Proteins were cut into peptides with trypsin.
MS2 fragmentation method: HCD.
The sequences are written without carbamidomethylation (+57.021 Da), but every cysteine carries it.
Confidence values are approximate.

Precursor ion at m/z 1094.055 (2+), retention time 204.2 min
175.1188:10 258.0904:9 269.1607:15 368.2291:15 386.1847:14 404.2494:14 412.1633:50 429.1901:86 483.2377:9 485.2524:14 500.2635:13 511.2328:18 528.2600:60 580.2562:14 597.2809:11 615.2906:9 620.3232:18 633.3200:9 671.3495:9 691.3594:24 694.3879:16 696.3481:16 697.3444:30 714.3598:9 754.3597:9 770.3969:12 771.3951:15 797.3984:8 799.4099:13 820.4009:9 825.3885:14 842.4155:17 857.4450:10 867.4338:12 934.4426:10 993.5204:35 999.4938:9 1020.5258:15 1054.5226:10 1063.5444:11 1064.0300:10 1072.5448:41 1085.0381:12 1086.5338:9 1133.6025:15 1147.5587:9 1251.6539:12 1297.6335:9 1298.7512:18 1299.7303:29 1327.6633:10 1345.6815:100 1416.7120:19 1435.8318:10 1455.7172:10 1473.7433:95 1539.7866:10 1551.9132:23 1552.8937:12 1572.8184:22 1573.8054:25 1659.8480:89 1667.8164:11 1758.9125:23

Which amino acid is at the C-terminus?
Lysine [K].

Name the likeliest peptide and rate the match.
[+43.0058]-CPKVSVGAPDLSLEASEGSIK (0.95)

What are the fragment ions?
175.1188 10 unassigned
258.0904 9 unassigned
269.1607 15 unassigned
368.2291 15 unassigned
386.1847 14 unassigned
404.2494 14 y4
412.1633 50 b3-NH3
429.1901 86 b3
483.2377 9 unassigned
485.2524 14 unassigned
500.2635 13 a4
511.2328 18 b4-NH3
528.2600 60 b4
580.2562 14 unassigned
597.2809 11 b5-H2O
615.2906 9 b5
620.3232 18 y6
633.3200 9 unassigned
671.3495 9 unassigned
691.3594 24 y7
694.3879 16 unassigned
696.3481 16 b6-H2O
697.3444 30 unassigned
714.3598 9 b6
754.3597 9 b7-NH3
770.3969 12 unassigned
771.3951 15 unassigned
797.3984 8 unassigned
799.4099 13 unassigned
820.4009 9 y8
825.3885 14 b8-NH3
842.4155 17 b8
857.4450 10 unassigned
867.4338 12 unassigned
934.4426 10 unassigned
993.5204 35 unassigned
999.4938 9 unassigned
1020.5258 15 y10
1054.5226 10 unassigned
1063.5444 11 unassigned
1064.0300 10 unassigned
1072.5448 41 unassigned
1085.0381 12 precursor-H2O++
1086.5338 9 unassigned
1133.6025 15 y11
1147.5587 9 unassigned
1251.6539 12 unassigned
1297.6335 9 unassigned
1298.7512 18 unassigned
1299.7303 29 unassigned
1327.6633 10 y13-H2O
1345.6815 100 y13
1416.7120 19 y14
1435.8318 10 unassigned
1455.7172 10 y15-H2O
1473.7433 95 y15
1539.7866 10 unassigned
1551.9132 23 unassigned
1552.8937 12 unassigned
1572.8184 22 y16
1573.8054 25 unassigned
1659.8480 89 y17
1667.8164 11 unassigned
1758.9125 23 y18

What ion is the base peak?
The ion at m/z 1345.6815 is y13, corresponding to the last 13 residues (PDLSLEASEGSIK), charge 1+.